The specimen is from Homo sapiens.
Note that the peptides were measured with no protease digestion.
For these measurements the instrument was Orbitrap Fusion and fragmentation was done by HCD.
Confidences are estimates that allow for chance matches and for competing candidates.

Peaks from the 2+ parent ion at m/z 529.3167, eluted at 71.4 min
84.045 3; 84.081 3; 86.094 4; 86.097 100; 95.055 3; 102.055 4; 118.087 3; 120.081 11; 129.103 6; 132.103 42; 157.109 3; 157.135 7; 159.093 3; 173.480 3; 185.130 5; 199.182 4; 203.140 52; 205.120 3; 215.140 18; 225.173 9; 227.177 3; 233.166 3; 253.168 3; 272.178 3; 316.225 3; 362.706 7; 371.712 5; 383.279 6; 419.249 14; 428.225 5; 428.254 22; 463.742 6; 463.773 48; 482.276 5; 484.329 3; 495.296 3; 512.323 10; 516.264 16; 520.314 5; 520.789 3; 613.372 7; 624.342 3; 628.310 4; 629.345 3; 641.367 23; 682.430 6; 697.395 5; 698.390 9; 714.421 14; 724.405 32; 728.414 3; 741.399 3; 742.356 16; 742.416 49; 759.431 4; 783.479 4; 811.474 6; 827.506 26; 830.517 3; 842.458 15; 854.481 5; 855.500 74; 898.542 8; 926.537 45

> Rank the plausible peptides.
RIIEETLAL
How sure: very strong

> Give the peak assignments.
84.045 [E-H2O immonium] | 86.097 [L/I immonium] | 102.055 [E immonium] | 132.103 [y1] | 185.130 [y2-H2O] | 199.182 [int. II-CO] | 203.140 [y2] | 215.140 [int. TL] | 227.177 [int. II] | 253.168 [b2-NH3] | 316.225 [y3] | 362.706 [b6-H2O^2] | 371.712 [b6^2] | 383.279 [b3] | 419.249 [b7-H2O^2] | 428.254 [b7^2] | 463.773 [b8^2] | 484.329 [a4] | 495.296 [b4-NH3] | 512.323 [b4] | 520.314 [precursor-H2O^2] | 613.372 [a5] | 624.342 [b5-NH3] | 641.367 [b5] | 714.421 [a6] | 724.405 [b6-H2O] | 742.416 [b6] | 827.506 [a7] | 855.500 [b7] | 898.542 [a8] | 926.537 [b8]

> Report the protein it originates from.
Actin-related protein 2/3 complex subunit 2 (ARPC2, O15144), residues 9 to 17.

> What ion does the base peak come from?
Identity of m/z 86.097: L/I immonium - the immonium ion of leucine or isoleucine.

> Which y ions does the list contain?
y1, y2 and y3.

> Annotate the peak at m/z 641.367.
What appears at m/z 641.367 is b5, namely the first 5 residues (RIIEE), charge 1+.